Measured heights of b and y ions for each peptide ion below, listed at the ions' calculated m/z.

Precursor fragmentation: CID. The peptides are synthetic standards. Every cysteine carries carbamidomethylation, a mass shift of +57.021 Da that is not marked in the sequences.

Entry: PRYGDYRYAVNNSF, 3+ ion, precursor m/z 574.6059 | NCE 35
m=166.0863 i=55 "y1+"
m=209.1159 i=1 "b3++"
m=253.1183 i=78 "y2+"
m=254.1611 i=20 "b2+"
m=295.1401 i=17 "b5++"
m=367.1612 i=22 "y3+"
m=376.6718 i=4 "b6++"
m=417.2245 i=1 "b3+"
m=454.7223 i=81 "b7++"
m=474.2459 i=48 "b4+"
m=481.2041 i=75 "y4+"
m=485.7407 i=50 "y8++"
m=536.2540 i=46 "b8++"
m=567.2723 i=10 "y9++"
m=571.7725 i=1 "b9++"
m=580.2725 i=1 "y5+"
m=589.2729 i=338 "b5+"
m=621.3067 i=690 "b10++"
m=651.3097 i=11 "y6+"
m=653.2966 i=18 "y11++"
m=678.3282 i=414 "b11++"
m=734.8282 i=12 "y12++"
m=735.3497 i=875 "b12++"
m=752.3362 i=5 "b6+"
m=778.8657 i=999 "b13++"
m=814.3730 i=15 "y7+"
m=908.4373 i=1 "b7+"
m=970.4741 i=2 "y8+"
m=1133.5375 i=3 "y9+"

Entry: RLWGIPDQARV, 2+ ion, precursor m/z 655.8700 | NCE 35
m=270.1924 i=10 "b2+"
m=274.1874 i=9 "y2+"
m=343.1850 i=6 "y6++"
m=345.2245 i=9 "y3+"
m=362.2187 i=1 "b6++"
m=428.2378 i=13 "y8++"
m=456.2718 i=57 "b3+"
m=473.2831 i=825 "y4+"
m=513.2932 i=38 "b4+"
m=519.2800 i=7 "b9++"
m=521.2775 i=7 "y9++"
m=577.8195 i=2 "y10++"
m=588.3100 i=17 "y5+"
m=626.3773 i=289 "b5+"
m=685.3628 i=97 "y6+"
m=723.4301 i=10 "b6+"
m=798.4468 i=15 "y7+"
m=838.4570 i=999 "b7+"
m=855.4683 i=42 "y8+"
m=966.5156 i=42 "b8+"
m=1037.5527 i=52 "b9+"
m=1041.5476 i=63 "y9+"
m=1154.6317 i=63 "y10+"

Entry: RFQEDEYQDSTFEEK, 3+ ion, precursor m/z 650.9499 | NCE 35
m=203.1026 i=10 "y3++"
m=216.6213 i=4 "b3++"
m=276.1554 i=91 "y2+"
m=304.1768 i=25 "b2+"
m=327.1607 i=5 "y5++"
m=338.6561 i=14 "b5++"
m=370.6767 i=14 "y6++"
m=403.1774 i=98 "b6++"
m=405.1980 i=105 "y3+"
m=428.1902 i=44 "y7++"
m=432.2354 i=125 "b3+"
m=484.7090 i=477 "b7++"
m=492.2195 i=293 "y8++"
m=548.7383 i=645 "b8++"
m=552.2664 i=233 "y4+"
m=561.2780 i=98 "b4+"
m=573.7511 i=294 "y9++"
m=606.2518 i=564 "b9++"
m=638.2724 i=67 "y10++"
m=653.3141 i=3 "y5+"
m=676.3049 i=108 "b5+"
m=695.7859 i=43 "y11++"
m=740.3461 i=410 "y6+"
m=760.3072 i=40 "y12++"
m=773.8259 i=143 "b12++"
m=805.3475 i=922 "b6+"
m=824.3365 i=14 "y13++"
m=838.3472 i=374 "b13++"
m=855.3730 i=999 "y7+"
m=897.8707 i=10 "y14++"
m=902.8685 i=365 "b14++"
m=968.4108 i=339 "b7+"
m=983.4316 i=337 "y8+"
m=1096.4694 i=62 "b8+"
m=1146.4950 i=30 "y9+"
m=1211.4963 i=20 "b9+"
m=1275.5376 i=5 "y10+"
m=1298.5284 i=4 "b10+"
m=1399.5760 i=2 "b11+"

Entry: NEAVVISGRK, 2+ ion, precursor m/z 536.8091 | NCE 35
m=244.0928 i=333 "b2+"
m=303.2139 i=8 "y2+"
m=315.1299 i=567 "b3+"
m=330.2136 i=18 "y6++"
m=360.2354 i=145 "y3+"
m=379.7478 i=22 "y7++"
m=414.1983 i=357 "b4+"
m=415.2664 i=392 "y8++"
m=447.2674 i=318 "y4+"
m=463.7563 i=15 "b9++"
m=479.7876 i=77 "y9++"
m=513.2667 i=195 "b5+"
m=560.3515 i=522 "y5+"
m=626.3508 i=44 "b6+"
m=659.4199 i=999 "y6+"
m=713.3828 i=33 "b7+"
m=758.4883 i=389 "y7+"
m=770.4043 i=1 "b8+"
m=829.5254 i=264 "y8+"
m=926.5054 i=56 "b9+"
m=958.5680 i=3 "y9+"

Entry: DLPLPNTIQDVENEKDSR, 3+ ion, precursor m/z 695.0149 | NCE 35
m=229.1183 i=34 "b2+"
m=253.1401 i=2 "y4++"
m=262.1510 i=45 "y2+"
m=326.1711 i=41 "b3+"
m=374.6828 i=6 "y6++"
m=377.1779 i=2 "y3+"
m=439.2041 i=50 "y7++"
m=439.2551 i=50 "b4+"
m=488.7383 i=19 "y8++"
m=505.2729 i=8 "y4+"
m=536.3079 i=14 "b5+"
m=546.2518 i=9 "y9++"
m=610.2811 i=41 "y10++"
m=634.3155 i=15 "y5+"
m=650.3508 i=46 "b6+"
m=717.3470 i=13 "y12++"
m=748.3584 i=22 "y6+"
m=751.3985 i=13 "b7+"
m=774.3685 i=27 "y13++"
m=822.8948 i=999 "y14++"
m=853.9334 i=21 "b15++"
m=864.4825 i=15 "b8+"
m=877.4010 i=9 "y7+"
m=879.4368 i=97 "y15++"
m=911.4469 i=50 "b16++"
m=954.9629 i=10 "b17++"
m=976.4694 i=5 "y8+"
m=984.5052 i=5 "y17++"
m=992.5411 i=5 "b9+"
m=1091.4963 i=5 "y9+"
m=1107.5681 i=3 "b10+"
m=1206.6365 i=1 "b11+"
m=1332.6390 i=1 "y11+"
m=1335.6791 i=3 "b12+"
m=1757.8665 i=1 "y15+"

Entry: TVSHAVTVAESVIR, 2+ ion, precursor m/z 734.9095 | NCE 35
m=288.1554 i=59 "b3+"
m=288.2030 i=59 "y2+"
m=387.2294 i=90 "y7++"
m=387.2714 i=90 "y3+"
m=398.2216 i=27 "b8++"
m=425.2143 i=218 "b4+"
m=474.3035 i=185 "y4+"
m=487.2875 i=23 "y9++"
m=496.2514 i=387 "b5+"
m=498.2614 i=37 "b10++"
m=591.3117 i=431 "b12++"
m=591.3355 i=431 "y11++"
m=595.3198 i=372 "b6+"
m=603.3461 i=659 "y5+"
m=634.8515 i=538 "y12++"
m=674.3832 i=452 "y6+"
m=684.3857 i=66 "y13++"
m=696.3675 i=169 "b7+"
m=773.4516 i=303 "y7+"
m=795.4359 i=107 "b8+"
m=866.4730 i=85 "b9+"
m=874.4993 i=999 "y8+"
m=973.5677 i=936 "y9+"
m=995.5156 i=92 "b10+"
m=1044.6047 i=702 "y10+"
m=1082.5476 i=46 "b11+"
m=1181.6161 i=66 "b12+"
m=1181.6637 i=66 "y11+"
m=1268.6957 i=100 "y12+"
m=1294.7002 i=84 "b13+"

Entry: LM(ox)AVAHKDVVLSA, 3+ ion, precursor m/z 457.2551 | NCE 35
m=177.0870 i=289 "y2+"
m=261.1267 i=68 "b2+"
m=290.1711 i=41 "y3+"
m=320.1678 i=34 "b6++"
m=332.1638 i=41 "b3+"
m=366.2185 i=5 "y7++"
m=384.2153 i=19 "b7++"
m=389.2395 i=186 "y4+"
m=431.2323 i=63 "b4+"
m=434.7480 i=43 "y8++"
m=470.2665 i=10 "y9++"
m=488.3079 i=7 "y5+"
m=491.2629 i=108 "b9++"
m=502.2694 i=34 "b5+"
m=519.8007 i=17 "y10++"
m=540.7972 i=277 "b10++"
m=555.3193 i=313 "y11++"
m=597.3392 i=999 "b11++"
m=603.3348 i=14 "y6+"
m=628.8370 i=145 "y12++"
m=639.3283 i=41 "b6+"
m=640.8552 i=786 "b12++"
m=731.4298 i=23 "y7+"
m=767.4233 i=15 "b7+"
m=868.4887 i=1 "y8+"
m=882.4502 i=2 "b8+"
m=939.5258 i=1 "y9+"
m=981.5186 i=5 "b9+"
m=1080.5870 i=5 "b10+"

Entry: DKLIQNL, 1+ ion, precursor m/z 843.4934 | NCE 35
m=244.1292 i=30 "b2+"
m=246.1448 i=23 "y2+"
m=357.2133 i=462 "b3+"
m=374.2034 i=285 "y3+"
m=470.2973 i=999 "b4+"
m=487.2875 i=316 "y4+"
m=598.3559 i=663 "b5+"
m=600.3715 i=205 "y5+"
m=712.3988 i=644 "b6+"
m=728.4665 i=464 "y6+"

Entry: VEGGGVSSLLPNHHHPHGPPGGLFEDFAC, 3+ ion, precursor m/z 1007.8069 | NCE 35
m=397.1540 i=21 "y3+"
m=400.1827 i=25 "b5+"
m=499.2511 i=9 "b6+"
m=512.1810 i=5 "y4+"
m=586.2831 i=47 "b7+"
m=624.3226 i=7 "b13++"
m=641.2236 i=50 "y5+"
m=673.3151 i=31 "b8+"
m=702.3061 i=24 "y13++"
m=761.3815 i=129 "b15++"
m=786.3992 i=46 "b9+"
m=788.2920 i=16 "y6+"
m=809.9079 i=37 "b16++"
m=819.3619 i=35 "y15++"
m=878.4373 i=60 "b17++"
m=887.8914 i=137 "y16++"
m=899.4833 i=127 "b10+"
m=906.9481 i=67 "b18++"
m=955.4744 i=49 "b19++"
m=956.4208 i=9 "y17++"
m=958.3975 i=16 "y8+"
m=996.5360 i=16 "b11+"
m=1013.4423 i=5 "y18++"
m=1032.5116 i=20 "b21++"
m=1061.0223 i=13 "b22++"
m=1061.9686 i=680 "y19++"
m=1110.5790 i=17 "b12+"
m=1112.4717 i=6 "y10+"
m=1117.5643 i=146 "b23++"
m=1118.5107 i=310 "y20++"
m=1175.0527 i=109 "y21++"
m=1191.0985 i=121 "b24++"
m=1209.5245 i=65 "y11+"
m=1218.5687 i=218 "y22++"
m=1247.6378 i=32 "b13+"
m=1255.6199 i=173 "b25++"
m=1262.0847 i=999 "y23++"
m=1266.5459 i=74 "y12+"
m=1311.6190 i=132 "y24++"
m=1313.1333 i=440 "b26++"
m=1340.1296 i=53 "y25++"
m=1384.6968 i=6 "b14+"
m=1386.6675 i=280 "b27++"
m=1403.6049 i=10 "y13+"
m=1422.1860 i=512 "b28++"
m=1500.6576 i=91 "y14+"
m=1521.7557 i=37 "b15+"
m=1774.7754 i=8 "y16+"
m=1812.8888 i=7 "b18+"